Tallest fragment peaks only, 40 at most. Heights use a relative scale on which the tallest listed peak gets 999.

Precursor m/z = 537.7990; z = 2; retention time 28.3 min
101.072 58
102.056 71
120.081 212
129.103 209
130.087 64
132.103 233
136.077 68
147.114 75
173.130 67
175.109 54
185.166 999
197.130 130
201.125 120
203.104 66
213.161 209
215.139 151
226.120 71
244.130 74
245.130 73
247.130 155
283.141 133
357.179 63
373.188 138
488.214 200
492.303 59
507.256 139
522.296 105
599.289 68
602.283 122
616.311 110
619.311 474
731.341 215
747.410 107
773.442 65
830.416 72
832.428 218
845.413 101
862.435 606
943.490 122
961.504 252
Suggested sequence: LVDKPFQDL - confident
Formula: C50H79N11O15 | Calculated monoisotopic mass: 1073.5757 Da | Share of listed intensity explained: 64% | Bonds covered: 6 of 8 | Neutral mass: 1073.583 Da
Fragment ions:
101.072 58 imm Q
102.056 71 ?
120.081 212 imm F
129.103 209 ?
130.087 64 ?
132.103 233 y1
136.077 68 ?
147.114 75 ?
173.130 67 ?
175.109 54 ?
185.166 999 a2
197.130 130 ?
201.125 120 ?
203.104 66 ?
213.161 209 b2
215.139 151 ?
226.120 71 ?
244.130 74 int. DK
245.130 73 int. PF
247.130 155 y2
283.141 133 ?
357.179 63 y3-H2O
373.188 138 int. PFQ
488.214 200 int. PFQD
492.303 59 ?
507.256 139 ?
522.296 105 ?
599.289 68 ?
602.283 122 y5-NH3
616.311 110 ?
619.311 474 y5
731.341 215 ?
747.410 107 y6
773.442 65 ?
830.416 72 ?
832.428 218 ?
845.413 101 y7-NH3
862.435 606 y7
943.490 122 b8
961.504 252 y8

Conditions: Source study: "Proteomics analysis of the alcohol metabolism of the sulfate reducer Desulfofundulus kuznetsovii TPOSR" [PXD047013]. The sample was taken from Desulfofundulus sp. TPOSR. Peptides were generated by digestion with trypsin. The peptide ions were fragmented by HCD; the mass spectrometer was Orbitrap Exploris 480.